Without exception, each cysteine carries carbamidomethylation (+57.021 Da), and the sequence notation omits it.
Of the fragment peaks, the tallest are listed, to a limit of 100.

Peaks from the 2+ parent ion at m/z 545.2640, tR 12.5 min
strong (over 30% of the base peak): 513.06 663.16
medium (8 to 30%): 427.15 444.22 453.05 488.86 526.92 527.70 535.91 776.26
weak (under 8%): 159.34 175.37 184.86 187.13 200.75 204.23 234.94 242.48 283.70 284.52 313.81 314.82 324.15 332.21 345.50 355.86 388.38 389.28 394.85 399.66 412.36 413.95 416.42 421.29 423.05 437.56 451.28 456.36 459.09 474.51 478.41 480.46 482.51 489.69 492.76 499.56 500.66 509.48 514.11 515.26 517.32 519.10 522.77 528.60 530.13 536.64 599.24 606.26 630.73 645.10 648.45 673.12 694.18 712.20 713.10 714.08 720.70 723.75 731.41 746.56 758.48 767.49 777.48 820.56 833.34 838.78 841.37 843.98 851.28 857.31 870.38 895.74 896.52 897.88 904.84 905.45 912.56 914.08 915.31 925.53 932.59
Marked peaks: b_4 at 427.15; y_7-H2O^2 at 444.22; y_7^2 at 453.05; y_3 at 459.09; y_8^2 at 488.86; prec-H2O^2 at 535.91; y_4 at 606.26; y_5 at 663.16; y_6 at 776.26; y_7 at 905.45; b_8 at 915.31
What it could be:
* IAELGM(+15.99)M(+15.99)HR (confidence 99%)
Calculated monoisotopic mass: 1088.5107 Da
Precursor error: +2.5 ppm
Backbone bonds with an ion: 7 of 8
From protein: Threonine--tRNA ligase (thrS, A0A2T5IQX5)
Organism: Trichococcus patagoniensis
Neutral mass: 1088.513 Da
Order taken from the database: M7-H8

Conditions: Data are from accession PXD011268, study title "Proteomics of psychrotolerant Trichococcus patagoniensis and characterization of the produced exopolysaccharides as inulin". Organism: Trichococcus patagoniensis. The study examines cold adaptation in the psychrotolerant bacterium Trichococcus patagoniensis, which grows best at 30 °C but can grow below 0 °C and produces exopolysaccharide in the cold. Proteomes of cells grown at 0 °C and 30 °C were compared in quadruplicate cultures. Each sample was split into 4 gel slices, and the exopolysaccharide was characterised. Recorded for this sample: strain: DSM 18806T; material: cells; treatment: growth at 30 °C; extract: French press lysate, in-gel tryptic digest; fraction: gel slice a. Digestion of the proteins employed trypsin. Acquisition: CID on LTQ Orbitrap. Fragment m/z values are accurate only to about 0.5.